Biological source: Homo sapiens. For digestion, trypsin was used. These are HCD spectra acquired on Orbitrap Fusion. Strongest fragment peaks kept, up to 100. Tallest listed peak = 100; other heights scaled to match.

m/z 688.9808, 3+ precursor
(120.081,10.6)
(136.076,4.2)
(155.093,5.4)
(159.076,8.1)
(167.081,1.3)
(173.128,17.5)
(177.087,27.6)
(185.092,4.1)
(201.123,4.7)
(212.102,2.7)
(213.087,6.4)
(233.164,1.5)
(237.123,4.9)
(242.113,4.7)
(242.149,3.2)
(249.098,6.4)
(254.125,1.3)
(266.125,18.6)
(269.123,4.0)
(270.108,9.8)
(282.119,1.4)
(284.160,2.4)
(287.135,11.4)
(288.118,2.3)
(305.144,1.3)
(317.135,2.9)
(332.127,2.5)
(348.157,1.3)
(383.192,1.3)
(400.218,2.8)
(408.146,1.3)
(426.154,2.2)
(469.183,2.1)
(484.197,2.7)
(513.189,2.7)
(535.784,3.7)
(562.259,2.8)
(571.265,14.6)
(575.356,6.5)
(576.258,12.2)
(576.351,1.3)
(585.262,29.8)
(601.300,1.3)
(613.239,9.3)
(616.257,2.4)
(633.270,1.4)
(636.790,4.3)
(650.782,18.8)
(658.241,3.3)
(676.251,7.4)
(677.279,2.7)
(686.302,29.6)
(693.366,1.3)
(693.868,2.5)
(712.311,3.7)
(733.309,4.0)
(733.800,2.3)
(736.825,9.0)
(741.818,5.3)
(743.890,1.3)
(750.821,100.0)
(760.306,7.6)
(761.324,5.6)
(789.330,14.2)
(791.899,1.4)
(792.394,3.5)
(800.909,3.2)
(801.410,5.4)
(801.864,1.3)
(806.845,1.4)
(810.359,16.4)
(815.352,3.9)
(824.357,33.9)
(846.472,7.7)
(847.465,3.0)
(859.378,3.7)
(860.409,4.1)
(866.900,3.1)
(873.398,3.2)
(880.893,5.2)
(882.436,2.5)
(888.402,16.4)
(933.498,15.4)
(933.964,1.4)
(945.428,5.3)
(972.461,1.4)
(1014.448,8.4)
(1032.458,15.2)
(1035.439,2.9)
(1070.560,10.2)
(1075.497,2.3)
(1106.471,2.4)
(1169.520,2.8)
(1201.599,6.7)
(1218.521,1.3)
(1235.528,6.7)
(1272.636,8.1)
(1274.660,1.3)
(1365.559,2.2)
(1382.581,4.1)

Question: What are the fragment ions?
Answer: 177.09 y2, 305.14 y3, 266.13 b2, 426.15 b3, 513.19 b4, 676.25 b5, 789.33 b6, 888.40 b7, 945.43 b8, 1032.46 b9, 1169.52 b10, 585.26 b10++, 650.78 b11++, 686.30 b12++, 750.82 b13++, 824.36 b14++, 880.89 b15++, 159.08 y2-H2O, 287.14 y3-H2O, 288.12 y3-NH3, 400.22 y4-H2O, 249.10 b2-NH3, 408.15 b3-H2O, 658.24 b5-H2O, 1014.45 b9-H2O, 576.26 b10-H2O++, 741.82 b13-H2O++, 815.35 b14-H2O++, 860.41 a7, 242.15 int LQ, 282.12 int GSH, 332.13 int MAE, 348.16 int AEF, 469.18 int HMAE, 120.08 imm(F), 136.08 imm(Y)

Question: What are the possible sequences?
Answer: HQC[Carbamidomethyl]SYLVGSHMAEFLQTG (99%)

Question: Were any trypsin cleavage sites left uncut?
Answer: No site was missed.

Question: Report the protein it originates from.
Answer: Sestrin-2 (SESN2, P58004), residues 123 to 140.

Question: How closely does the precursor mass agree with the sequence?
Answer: Error +0.6 ppm vs. calculated m/z 688.9804.